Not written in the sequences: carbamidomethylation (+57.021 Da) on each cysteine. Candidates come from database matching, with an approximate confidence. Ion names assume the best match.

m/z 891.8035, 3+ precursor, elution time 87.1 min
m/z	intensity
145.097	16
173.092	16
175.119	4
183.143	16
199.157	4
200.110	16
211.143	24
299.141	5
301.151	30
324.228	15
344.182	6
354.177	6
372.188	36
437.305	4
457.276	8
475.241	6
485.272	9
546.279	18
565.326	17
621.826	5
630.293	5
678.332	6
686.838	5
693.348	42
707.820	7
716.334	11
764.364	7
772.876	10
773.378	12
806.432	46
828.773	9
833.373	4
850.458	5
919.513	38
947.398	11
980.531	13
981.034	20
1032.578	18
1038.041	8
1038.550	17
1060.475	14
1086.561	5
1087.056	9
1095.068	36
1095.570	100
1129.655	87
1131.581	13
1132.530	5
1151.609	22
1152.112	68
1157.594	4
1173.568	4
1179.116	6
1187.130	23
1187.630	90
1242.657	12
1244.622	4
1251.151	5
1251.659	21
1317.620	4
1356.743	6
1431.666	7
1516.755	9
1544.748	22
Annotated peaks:
y1 +R 175.119
y3 +NW 475.241
y4 +A 546.279
y5 +F 693.348
y6 +I 806.432
y7 +I 919.513
y9 +PL 1129.655
y9++ 565.326
y16++ 980.531
y17++ +D 1038.041
y18++ +N 1095.068
y19++ +I 1151.609
y20++ +A 1187.130
y21++ +Q 1251.151
b2 +TA 173.092
b3 +Q 301.151
b4 +A 372.188
b5 +I 485.272
b12 1317.620
b13 +N 1431.666
b13++ 716.334
b14 +L 1544.748
b14++ 772.876
y18-NH3++ 1086.561
b4-H2O 354.177
b13-NH3++ 707.820
b14-NH3++ 764.364
a2 145.097
a5 457.276
a14 1516.755
LP internal 211.143
LPL internal 324.228
b14++ isotope 773.378
y16++ isotope 981.034
y17++ isotope 1038.550
y18-NH3++ isotope 1087.056
Matches:
- TAQAINDFNRGENLPLIIFANWR	confident
Chemical formula: C121H185N35O34
Calculated mass: 2672.3823 Da
Precursor mass error: +2.4 ppm
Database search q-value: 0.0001
Taxon: Toxoplasma gondii
Order taken from the database: T1-A2, F8-E12, P15-L16, N21-W22

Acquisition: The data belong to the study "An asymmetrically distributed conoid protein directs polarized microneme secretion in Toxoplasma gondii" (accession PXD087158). The sample comes from Toxoplasma gondii ME49. Proximity-labelling proteomics in Toxoplasma gondii to map protein neighbourhoods of the inner conoid. CF5-TurboID samples were compared with cytosolic TurboID controls, and N- and C-terminal ICAT TurboID fusions were compared with matching controls, with two to three biological replicates each. Sample details: extract: streptavidin enrichment of biotinylated proteins, in-gel tryptic digest. The peptides come from proteins digested with trypsin.